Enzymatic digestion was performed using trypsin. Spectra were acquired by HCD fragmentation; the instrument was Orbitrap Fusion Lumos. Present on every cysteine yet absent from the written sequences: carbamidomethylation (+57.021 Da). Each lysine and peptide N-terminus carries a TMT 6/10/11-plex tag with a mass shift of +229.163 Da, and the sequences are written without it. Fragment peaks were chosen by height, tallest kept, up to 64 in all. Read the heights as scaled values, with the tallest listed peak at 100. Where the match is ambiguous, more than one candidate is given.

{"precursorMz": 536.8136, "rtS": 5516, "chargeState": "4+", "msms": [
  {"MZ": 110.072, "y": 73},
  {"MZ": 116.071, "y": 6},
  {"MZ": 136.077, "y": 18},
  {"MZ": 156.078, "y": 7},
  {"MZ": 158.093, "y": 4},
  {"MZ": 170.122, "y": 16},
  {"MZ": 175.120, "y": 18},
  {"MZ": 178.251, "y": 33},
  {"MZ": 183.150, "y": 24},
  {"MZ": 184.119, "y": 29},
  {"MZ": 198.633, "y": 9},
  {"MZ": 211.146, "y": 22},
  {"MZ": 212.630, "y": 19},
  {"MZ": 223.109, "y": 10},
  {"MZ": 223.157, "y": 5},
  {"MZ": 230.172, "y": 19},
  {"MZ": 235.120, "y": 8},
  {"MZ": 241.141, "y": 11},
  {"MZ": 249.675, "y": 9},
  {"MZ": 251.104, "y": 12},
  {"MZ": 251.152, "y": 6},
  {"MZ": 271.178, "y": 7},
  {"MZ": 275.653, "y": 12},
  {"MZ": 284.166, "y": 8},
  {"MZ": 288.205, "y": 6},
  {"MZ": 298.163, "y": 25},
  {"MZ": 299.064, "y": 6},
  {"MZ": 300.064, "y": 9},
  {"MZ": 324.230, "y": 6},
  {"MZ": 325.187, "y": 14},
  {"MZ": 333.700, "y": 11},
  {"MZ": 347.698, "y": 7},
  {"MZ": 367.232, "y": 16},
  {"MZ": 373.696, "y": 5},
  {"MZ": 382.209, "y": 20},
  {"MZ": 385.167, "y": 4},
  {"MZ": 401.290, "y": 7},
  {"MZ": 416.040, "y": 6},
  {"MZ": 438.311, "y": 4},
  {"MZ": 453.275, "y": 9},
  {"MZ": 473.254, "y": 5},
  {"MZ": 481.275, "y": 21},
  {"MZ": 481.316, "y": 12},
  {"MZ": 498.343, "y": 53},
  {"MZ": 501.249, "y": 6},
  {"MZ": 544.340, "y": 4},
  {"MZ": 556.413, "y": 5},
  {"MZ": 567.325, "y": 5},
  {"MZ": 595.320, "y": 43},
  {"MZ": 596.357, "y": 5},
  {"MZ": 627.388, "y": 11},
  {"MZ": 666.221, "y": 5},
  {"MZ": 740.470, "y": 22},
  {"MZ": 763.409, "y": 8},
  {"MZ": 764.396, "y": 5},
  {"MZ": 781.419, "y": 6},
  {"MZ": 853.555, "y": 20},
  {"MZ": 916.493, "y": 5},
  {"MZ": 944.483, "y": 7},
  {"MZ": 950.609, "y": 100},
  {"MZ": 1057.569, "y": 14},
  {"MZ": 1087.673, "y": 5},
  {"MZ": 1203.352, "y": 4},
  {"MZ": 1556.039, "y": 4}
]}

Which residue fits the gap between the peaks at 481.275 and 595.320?
Taking the difference yields 114.045, in agreement with asparagine (N), residue mass 114.043.

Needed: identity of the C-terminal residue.
R, arginine.

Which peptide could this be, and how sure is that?
- HGGNVSYLHPLLEPILR (near certain)

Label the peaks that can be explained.
y1 = 175.120 | y2 = 288.205 | y3 = 401.290 | y4 = 498.343 | y4^2 = 249.675 | y5 = 627.388 | y6 = 740.470 | y7 = 853.555 | y8 = 950.609 | y9 = 1087.673 | y9^2 = 544.340 | b1 = 367.232 | b1^2 = 184.119 | b2^2 = 212.630 | b3 = 481.275 | b3^2 = 241.141 | b4 = 595.320 | b4^2 = 298.163 | b5^2 = 347.698 | b6 = 781.419 | b7 = 944.483 | b8 = 1057.569 | y1-NH3 = 158.093 | y2-NH3 = 271.178 | y4-NH3 = 481.316 | b6-H2O = 763.409 | b6-NH3 = 764.396 | b6-H2O^2 = 382.209 | a4 = 567.325 | a7 = 916.493 | PL-CO internal = 183.150 | PL internal = 211.146 | SY-CO internal = 223.109 | LH-CO internal = 223.157 | HP internal = 235.120 | SY internal = 251.104 | LH internal = 251.152 | PLL internal = 324.230 | PLLE internal = 453.275 | SYLH internal = 501.249 | imm H = 110.072 | imm Y = 136.077 | intact tag = 230.172